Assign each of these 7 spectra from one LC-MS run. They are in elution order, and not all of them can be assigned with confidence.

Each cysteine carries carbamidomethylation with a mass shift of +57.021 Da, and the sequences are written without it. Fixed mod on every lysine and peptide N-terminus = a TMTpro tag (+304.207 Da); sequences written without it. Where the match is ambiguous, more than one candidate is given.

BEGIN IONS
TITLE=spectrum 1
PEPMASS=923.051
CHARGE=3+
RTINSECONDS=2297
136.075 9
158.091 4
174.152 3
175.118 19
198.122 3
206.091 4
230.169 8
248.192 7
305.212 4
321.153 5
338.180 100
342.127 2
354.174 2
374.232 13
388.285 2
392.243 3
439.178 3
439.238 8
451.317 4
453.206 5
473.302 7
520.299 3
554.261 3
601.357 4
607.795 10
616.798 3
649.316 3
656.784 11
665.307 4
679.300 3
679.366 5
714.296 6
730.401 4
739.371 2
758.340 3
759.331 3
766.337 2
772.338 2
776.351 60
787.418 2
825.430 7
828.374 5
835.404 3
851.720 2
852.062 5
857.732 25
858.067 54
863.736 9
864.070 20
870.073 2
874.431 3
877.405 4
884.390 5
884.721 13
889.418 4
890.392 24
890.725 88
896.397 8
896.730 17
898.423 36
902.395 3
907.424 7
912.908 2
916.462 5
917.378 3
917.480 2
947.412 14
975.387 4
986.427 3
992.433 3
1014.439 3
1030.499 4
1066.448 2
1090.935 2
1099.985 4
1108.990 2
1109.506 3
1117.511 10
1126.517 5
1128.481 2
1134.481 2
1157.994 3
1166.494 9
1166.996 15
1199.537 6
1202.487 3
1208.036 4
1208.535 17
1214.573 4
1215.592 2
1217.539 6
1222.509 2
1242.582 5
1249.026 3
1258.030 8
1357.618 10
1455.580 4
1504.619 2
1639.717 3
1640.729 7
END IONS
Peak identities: 175.118 is y1 +R, 338.180 is y2 +Y, 453.206 is y3 +D, 679.300 is y5 +PE, 776.351 is y6 +P, 656.784 is y11²⁺, 714.296 is y12²⁺ +D, 828.374 is b4, 1014.439 is b6 +GE, 1128.481 is b7 +N, 1455.580 is b10 +PDD, 884.390 is b13²⁺ +GVR, 912.908 is b14²⁺ +G, 158.091 is y1-NH3, 321.153 is y2-NH3, 758.340 is y6-H2O, 759.331 is y6-NH3, 902.395 is y8-H3PO4, 1214.573 is y11-H3PO4, 607.795 is y11-H3PO4²⁺, 665.307 is y12-H3PO4²⁺, 473.302 is b2-H3PO4, 601.357 is b3-H3PO4, 730.401 is b4-H3PO4, 787.418 is b5-H3PO4, 916.462 is b6-H3PO4, 1030.499 is b7-H3PO4, 1242.582 is b9-H3PO4, 1357.618 is b10-H3PO4, 835.404 is b13-H3PO4²⁺, 947.412 is b15-H3PO4²⁺, 1108.990 is b18-H3PO4²⁺, 1166.494 is b19-H3PO4²⁺, 890.392 is p-H3PO4³⁺, 917.378 is p-NH3³⁺, 342.127 is PED internal, 439.178 is PPED internal, 136.075 is immonium Y, 305.212 is tag ion, 1166.996 is b19-H3PO4²⁺ M+1
Rank 1: S(+79.97)VQEGENPDDGVRGS(+79.97)PPEDYR
Probability: 0.99

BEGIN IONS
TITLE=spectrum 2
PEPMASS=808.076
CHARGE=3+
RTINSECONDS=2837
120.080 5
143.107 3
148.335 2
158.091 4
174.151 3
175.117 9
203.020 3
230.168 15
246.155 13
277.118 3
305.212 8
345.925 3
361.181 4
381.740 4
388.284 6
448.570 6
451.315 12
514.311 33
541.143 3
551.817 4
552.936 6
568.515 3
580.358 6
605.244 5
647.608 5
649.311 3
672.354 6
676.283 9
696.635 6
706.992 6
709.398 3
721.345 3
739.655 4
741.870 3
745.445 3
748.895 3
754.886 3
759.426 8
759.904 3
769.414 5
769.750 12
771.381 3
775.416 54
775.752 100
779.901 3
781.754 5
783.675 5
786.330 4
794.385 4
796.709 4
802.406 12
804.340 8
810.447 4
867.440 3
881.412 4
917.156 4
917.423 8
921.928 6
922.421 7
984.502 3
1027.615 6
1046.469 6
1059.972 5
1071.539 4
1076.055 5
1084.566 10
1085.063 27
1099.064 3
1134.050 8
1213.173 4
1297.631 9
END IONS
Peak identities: 451.315 is y1 +K, 580.358 is y2 +E, 709.398 is y3 +E, 810.447 is y4 +T, 984.502 is y6 +SS, 1071.539 is y7 +S, 1297.631 is y9 +PE, 381.740 is b4²⁺, 921.928 is b14²⁺, 745.445 is b4-NH3, 1027.615 is b7-H3PO4, 514.311 is b7-H3PO4²⁺, 775.416 is p-H3PO4³⁺, 802.406 is p-NH3³⁺, 305.212 is tag ion, 775.752 is p-H3PO4³⁺ M+1
Rank 1: SRLTPVS(+79.97)PESSSTEEK
Probability: 0.99

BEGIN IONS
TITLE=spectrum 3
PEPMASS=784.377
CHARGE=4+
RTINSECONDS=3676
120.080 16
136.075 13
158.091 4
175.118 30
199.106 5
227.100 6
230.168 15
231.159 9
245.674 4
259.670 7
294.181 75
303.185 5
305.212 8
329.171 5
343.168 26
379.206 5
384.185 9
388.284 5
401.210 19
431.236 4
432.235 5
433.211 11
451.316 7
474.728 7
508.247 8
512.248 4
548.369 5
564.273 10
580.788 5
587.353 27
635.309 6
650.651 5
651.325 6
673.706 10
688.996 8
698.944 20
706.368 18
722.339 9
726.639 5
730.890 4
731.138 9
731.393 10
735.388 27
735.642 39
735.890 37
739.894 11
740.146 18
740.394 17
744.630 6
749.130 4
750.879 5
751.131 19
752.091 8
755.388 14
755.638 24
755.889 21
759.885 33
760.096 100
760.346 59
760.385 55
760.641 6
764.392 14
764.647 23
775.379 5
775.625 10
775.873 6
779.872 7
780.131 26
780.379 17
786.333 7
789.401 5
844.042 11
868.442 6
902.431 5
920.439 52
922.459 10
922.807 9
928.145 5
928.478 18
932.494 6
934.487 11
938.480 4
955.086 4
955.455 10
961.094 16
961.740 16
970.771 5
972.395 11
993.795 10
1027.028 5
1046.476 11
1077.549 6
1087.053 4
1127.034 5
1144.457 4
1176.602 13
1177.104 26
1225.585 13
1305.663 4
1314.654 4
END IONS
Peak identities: 175.118 is y1 +R, 401.210 is y3 +PE, 564.273 is y4 +Y, 635.309 is y5 +A, 722.339 is y6 +S, 920.439 is y8 +PT, 1144.457 is y10 +GS(+79.97), 1225.585 is y19²⁺, 231.159 is b1²⁺ +R, 259.670 is b2²⁺ +G, 343.168 is b3²⁺ +S(+79.97), 651.325 is b9²⁺, 779.872 is b11²⁺ +EQ, 158.091 is y1-NH3, 384.185 is y3-NH3, 902.431 is y8-H2O, 1046.476 is y10-H3PO4, 739.894 is y11-H3PO4²⁺, 868.442 is y13-H3PO4²⁺, 1027.028 is y16-H3PO4²⁺, 1077.549 is y17-H3PO4²⁺, 1176.602 is y19-H3PO4²⁺, 587.353 is b3-H3PO4, 294.181 is b3-H3PO4²⁺, 433.211 is b5-H2O²⁺, 512.248 is b7-H2O²⁺, 730.890 is b11-H3PO4²⁺, 759.885 is p-H3PO4⁴⁺, 120.080 is immonium F, 136.075 is immonium Y, 305.212 is tag ion, 740.394 is y11-H3PO4²⁺ M+1, 1177.104 is y19-H3PO4²⁺ M+1
Rank 1: RGS(+79.97)PTTGFIEQKGS(+79.97)PTSAYPER
Probability: 0.99

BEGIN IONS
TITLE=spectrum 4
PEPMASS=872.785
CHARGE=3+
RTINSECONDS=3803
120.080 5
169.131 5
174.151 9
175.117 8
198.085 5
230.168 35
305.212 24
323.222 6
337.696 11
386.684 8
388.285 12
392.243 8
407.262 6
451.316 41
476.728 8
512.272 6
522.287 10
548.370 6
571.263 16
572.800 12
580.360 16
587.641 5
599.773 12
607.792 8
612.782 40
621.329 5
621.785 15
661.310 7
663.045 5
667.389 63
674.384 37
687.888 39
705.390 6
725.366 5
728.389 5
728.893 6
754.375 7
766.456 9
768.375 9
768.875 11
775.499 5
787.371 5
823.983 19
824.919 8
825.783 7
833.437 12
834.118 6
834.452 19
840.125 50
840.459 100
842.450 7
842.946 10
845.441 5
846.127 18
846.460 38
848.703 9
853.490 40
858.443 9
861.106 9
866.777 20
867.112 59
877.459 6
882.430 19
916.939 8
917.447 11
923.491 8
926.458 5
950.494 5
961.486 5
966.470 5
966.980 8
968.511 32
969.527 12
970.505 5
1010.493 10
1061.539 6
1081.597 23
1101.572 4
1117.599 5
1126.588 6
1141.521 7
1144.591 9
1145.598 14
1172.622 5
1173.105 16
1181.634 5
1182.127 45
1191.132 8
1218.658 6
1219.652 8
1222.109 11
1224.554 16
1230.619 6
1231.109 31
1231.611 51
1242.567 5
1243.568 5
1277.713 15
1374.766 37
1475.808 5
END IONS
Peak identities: 451.316 is y1 +K, 580.360 is y2 +E, 667.389 is y3 +S, 766.456 is y4 +V, 853.490 is y5 +S, 968.511 is y6 +D, 1081.597 is y7 +I, 1277.713 is y9 +PV, 1374.766 is y10 +P, 687.888 is y10²⁺, 1475.808 is y11 +T, 392.243 is b1 +S, 386.684 is b4²⁺ +GRS(+79.97), 1141.521 is b8, 571.263 is b8²⁺, 1242.567 is b9 +T, 621.785 is b9²⁺, 768.375 is b12²⁺ +PPV, 824.919 is b13²⁺ +I, 882.430 is b14²⁺ +D, 950.494 is y6-H2O, 674.384 is b4-H3PO4, 337.696 is b4-H3PO4²⁺, 476.728 is b6-H2O²⁺, 1144.591 is b9-H3PO4, 1224.554 is b9-H2O, 572.800 is b9-H3PO4²⁺, 612.782 is b9-H2O²⁺, 621.329 is b10-H3PO4²⁺, 661.310 is b10-H2O²⁺, 833.437 is b14-H3PO4²⁺, 916.939 is b15-H2O²⁺, 966.470 is b16-H2O²⁺, 840.125 is p-H3PO4³⁺, 866.777 is p-H2O³⁺, 867.112 is p-NH3³⁺, 407.262 is PPVI internal, 522.287 is PPVID internal, 305.212 is tag ion, 768.875 is b12²⁺ M+1, 840.459 is p-H3PO4³⁺ M+1, 917.447 is b15-H2O²⁺ M+1, 966.980 is b16-H2O²⁺ M+1, 1243.568 is b9 M+1
Rank 1: SGRS(+79.97)PTGNTPPVIDSVSEK
Probability: 0.98

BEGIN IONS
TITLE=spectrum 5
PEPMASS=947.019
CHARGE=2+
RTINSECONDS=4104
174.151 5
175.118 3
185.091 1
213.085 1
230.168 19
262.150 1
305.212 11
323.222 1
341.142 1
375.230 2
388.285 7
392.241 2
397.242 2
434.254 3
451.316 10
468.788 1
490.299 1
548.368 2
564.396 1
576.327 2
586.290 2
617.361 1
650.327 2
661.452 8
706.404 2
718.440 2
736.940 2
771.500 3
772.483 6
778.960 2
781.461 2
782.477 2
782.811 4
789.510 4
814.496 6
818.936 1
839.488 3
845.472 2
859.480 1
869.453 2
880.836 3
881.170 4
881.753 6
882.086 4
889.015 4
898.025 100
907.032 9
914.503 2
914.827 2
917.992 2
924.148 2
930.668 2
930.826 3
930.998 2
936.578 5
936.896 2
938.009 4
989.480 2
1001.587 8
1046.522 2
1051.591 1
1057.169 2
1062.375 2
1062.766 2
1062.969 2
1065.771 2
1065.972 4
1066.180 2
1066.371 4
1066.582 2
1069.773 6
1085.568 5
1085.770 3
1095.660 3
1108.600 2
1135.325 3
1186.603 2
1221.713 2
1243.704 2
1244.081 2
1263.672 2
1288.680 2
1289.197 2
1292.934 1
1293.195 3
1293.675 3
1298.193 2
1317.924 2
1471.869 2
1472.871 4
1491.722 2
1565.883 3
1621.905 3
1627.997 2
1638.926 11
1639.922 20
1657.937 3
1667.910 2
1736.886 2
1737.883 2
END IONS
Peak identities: 175.118 is y1 +R, 262.150 is y2 +S, 375.230 is y3 +I, 936.578 is y5 +KE, 468.788 is y5²⁺, 1051.591 is y6 +D, 1108.600 is y7 +G, 1221.713 is y8 +L, 392.241 is b1 +S, 859.480 is b6-H3PO4, 898.025 is p-H3PO4²⁺, 938.009 is p-H2O²⁺, 718.440 is LGDK internal, 305.212 is tag ion
Rank 1: SLS(+79.97)LGDKEISR
Probability: 0.90
Also possible: S(+79.97)LSLGDKEISR (0.05)
The fragments leave the site open.

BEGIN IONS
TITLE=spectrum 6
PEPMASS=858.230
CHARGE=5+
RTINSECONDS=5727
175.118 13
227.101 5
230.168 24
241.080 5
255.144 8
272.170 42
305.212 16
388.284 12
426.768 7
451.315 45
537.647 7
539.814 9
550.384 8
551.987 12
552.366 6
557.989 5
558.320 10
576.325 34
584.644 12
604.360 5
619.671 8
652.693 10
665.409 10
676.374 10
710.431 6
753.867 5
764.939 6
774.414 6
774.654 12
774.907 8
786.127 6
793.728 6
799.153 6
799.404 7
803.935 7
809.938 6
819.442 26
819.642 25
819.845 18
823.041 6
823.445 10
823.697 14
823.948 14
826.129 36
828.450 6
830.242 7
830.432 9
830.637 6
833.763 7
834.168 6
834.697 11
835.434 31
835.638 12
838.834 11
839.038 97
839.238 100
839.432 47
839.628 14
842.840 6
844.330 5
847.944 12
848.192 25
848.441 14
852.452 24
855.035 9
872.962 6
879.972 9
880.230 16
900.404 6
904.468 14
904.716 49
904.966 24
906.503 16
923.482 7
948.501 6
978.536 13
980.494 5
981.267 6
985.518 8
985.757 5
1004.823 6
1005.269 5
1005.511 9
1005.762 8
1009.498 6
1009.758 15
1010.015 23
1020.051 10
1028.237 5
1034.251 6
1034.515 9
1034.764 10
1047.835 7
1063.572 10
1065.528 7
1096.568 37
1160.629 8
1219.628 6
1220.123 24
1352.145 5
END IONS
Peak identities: 175.118 is y1 +R, 272.170 is y2 +P, 852.452 is y8, 1096.568 is y10 +PF, 764.939 is y11²⁺ +K, 906.503 is y13²⁺ +PW, 1219.628 is y19²⁺, 900.404 is b5, 255.144 is y2-NH3, 576.325 is b3-H3PO4, 305.212 is tag ion
Rank 1: TTS(+79.97)PEPRKPS(+79.97)PSESPEPWKPFPAVSPEPR
Probability: 0.65
Also possible: TT(+79.97)SPEPRKPS(+79.97)PSESPEPWKPFPAVSPEPR (0.10); TTS(+79.97)PEPRKPSPSES(+79.97)PEPWKPFPAVSPEPR (0.05); other (0.20)
The fragments leave the site open.

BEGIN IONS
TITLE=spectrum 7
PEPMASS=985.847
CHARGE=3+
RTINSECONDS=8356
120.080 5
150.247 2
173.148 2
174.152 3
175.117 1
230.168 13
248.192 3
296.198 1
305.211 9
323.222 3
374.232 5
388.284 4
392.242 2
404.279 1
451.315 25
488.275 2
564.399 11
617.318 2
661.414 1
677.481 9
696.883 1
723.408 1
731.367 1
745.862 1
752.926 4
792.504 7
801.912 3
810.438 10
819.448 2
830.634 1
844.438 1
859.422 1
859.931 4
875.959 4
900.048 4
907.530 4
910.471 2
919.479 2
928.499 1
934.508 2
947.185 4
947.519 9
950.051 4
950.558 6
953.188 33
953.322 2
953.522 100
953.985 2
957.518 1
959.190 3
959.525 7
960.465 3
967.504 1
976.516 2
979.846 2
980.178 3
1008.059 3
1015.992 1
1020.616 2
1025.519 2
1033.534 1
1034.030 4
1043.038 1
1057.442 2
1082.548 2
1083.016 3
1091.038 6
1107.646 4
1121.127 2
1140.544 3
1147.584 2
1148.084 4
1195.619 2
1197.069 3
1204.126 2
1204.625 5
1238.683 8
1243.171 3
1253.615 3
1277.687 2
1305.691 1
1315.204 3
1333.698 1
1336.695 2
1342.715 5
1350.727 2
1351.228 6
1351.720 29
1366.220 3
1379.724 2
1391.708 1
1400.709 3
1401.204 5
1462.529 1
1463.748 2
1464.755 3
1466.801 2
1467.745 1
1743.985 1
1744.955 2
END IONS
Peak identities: 451.315 is y1 +K, 564.399 is y2 +I, 677.481 is y3 +I, 792.504 is y4 +D, 907.530 is y5 +D, 1020.616 is y6 +L, 1107.646 is y7 +S, 1238.683 is y8 +M, 1466.801 is y10 +ID, 950.051 is y11²⁺ +K, 1121.127 is y14²⁺ +NLD, 1057.442 is b6, 801.912 is b8²⁺ +KI, 859.422 is b9²⁺ +D, 1336.695 is y9-NH3, 488.275 is b2-H3PO4, 617.318 is b3-H3PO4, 844.438 is b5-H3PO4, 752.926 is b8-H3PO4²⁺, 810.438 is b9-H3PO4²⁺, 875.959 is b10-H3PO4²⁺, 919.479 is b11-H3PO4²⁺, 1015.992 is b12-H2O²⁺, 1033.534 is b13-H3PO4²⁺, 1091.038 is b14-H3PO4²⁺, 1147.584 is b15-H3PO4²⁺, 1204.126 is b16-H3PO4²⁺, 953.188 is p-H3PO4³⁺, 979.846 is p-H2O³⁺, 980.178 is p-NH3³⁺, 661.414 is LDK internal, 305.211 is tag ion, 950.558 is y11²⁺ M+1, 953.522 is p-H3PO4³⁺ M+1, 1148.084 is b15-H3PO4²⁺ M+1
Rank 1: S(+79.97)NENLDKIDMSLDDIIK
Probability: 0.99

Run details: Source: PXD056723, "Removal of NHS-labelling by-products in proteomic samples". Species in the dataset: Homo sapiens and Bos taurus. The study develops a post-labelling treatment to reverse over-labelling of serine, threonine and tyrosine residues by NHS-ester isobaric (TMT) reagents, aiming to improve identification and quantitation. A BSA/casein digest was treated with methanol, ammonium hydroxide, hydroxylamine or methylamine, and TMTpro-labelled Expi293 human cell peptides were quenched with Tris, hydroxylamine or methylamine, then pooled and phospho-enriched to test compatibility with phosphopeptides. Experimental condition: strain: Expi293; material: cell line tryptic peptides; treatment: pooled quench conditions; extract: phosphopeptide enriched (Zr IMAC); pooled channels: Tris, hydroxylamine, methylamine quench. Peptides were produced with trypsin as the protease. Instrument used: Orbitrap Ascend. Fragmentation used: HCD.